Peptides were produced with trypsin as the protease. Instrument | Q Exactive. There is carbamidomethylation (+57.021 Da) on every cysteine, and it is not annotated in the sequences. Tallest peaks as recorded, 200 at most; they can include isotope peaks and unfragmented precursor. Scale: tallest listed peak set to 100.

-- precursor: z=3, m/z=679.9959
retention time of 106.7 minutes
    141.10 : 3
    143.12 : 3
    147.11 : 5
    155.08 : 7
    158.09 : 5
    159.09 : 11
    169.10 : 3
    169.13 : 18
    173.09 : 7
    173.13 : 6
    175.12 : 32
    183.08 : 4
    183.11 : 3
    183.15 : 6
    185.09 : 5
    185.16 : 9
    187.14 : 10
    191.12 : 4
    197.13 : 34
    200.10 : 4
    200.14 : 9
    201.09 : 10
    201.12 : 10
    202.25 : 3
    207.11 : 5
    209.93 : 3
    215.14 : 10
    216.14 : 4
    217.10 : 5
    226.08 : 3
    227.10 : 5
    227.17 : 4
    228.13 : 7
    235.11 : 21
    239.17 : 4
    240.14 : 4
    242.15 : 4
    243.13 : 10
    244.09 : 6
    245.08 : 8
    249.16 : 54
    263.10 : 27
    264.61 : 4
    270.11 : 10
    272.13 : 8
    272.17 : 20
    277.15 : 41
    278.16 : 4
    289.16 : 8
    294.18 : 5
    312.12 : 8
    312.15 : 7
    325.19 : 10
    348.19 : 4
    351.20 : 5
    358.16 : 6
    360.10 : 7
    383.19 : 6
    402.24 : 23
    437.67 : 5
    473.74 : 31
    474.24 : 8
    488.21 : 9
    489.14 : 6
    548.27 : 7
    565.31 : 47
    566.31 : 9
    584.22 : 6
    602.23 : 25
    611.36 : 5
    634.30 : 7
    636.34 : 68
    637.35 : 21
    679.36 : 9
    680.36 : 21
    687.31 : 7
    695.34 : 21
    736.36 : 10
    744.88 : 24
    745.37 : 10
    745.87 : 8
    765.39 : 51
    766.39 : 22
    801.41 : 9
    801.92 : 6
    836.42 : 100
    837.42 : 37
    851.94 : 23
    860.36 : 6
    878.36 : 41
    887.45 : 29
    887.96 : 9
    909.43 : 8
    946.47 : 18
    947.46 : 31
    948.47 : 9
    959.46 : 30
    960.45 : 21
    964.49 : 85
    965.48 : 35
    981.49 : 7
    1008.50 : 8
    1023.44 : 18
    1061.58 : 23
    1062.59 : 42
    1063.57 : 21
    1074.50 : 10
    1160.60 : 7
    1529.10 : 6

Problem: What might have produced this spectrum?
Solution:
1. LYLEDEDPVQAEAYINR	0.99

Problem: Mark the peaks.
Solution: 158.09 y1-17, 169.13 internal-PV-28, 173.09 internal-AE-28, 175.12 y1, 183.08 internal-AE-18, 197.13 internal-PV, 200.10 internal-QA, 200.14 internal-VQ-28, 201.09 internal-AE, 207.11 internal-AY-28, 215.14 internal-LE-28, 228.13 internal-VQ, 235.11 internal-AY, 243.13 internal-LE, 245.08 internal-ED, 249.16 a2, 272.13 y2-17, 277.15 b2, 278.16 b2+i, 289.16 y2, 312.15 internal-DPV, 325.19 internal-PVQ, 348.19 internal-AYI, 358.16 internal-LED, 360.10 internal-DED, 383.19 y6^2, 402.24 y3, 473.74 y8-18^2, 474.24 y8-18^2+i, 489.14 internal-EDED, 548.27 y4-17, 565.31 y4, 566.31 y4+i, 634.30 b5, 636.34 y5, 637.35 y5+i, 765.39 y6, 766.39 y6+i, 836.42 y7, 837.42 y7+i, 860.36 b7-18, 878.36 b7, 946.47 y8-18, 947.46 y8-17, 948.47 y8-17+i, 964.49 y8, 965.48 y8+i, 1074.50 b9, 1160.60 y10

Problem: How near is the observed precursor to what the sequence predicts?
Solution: Theoretical m/z = 679.9970, thus error = -1.6 ppm.

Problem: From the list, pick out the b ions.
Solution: b2, b5, b7 and b9.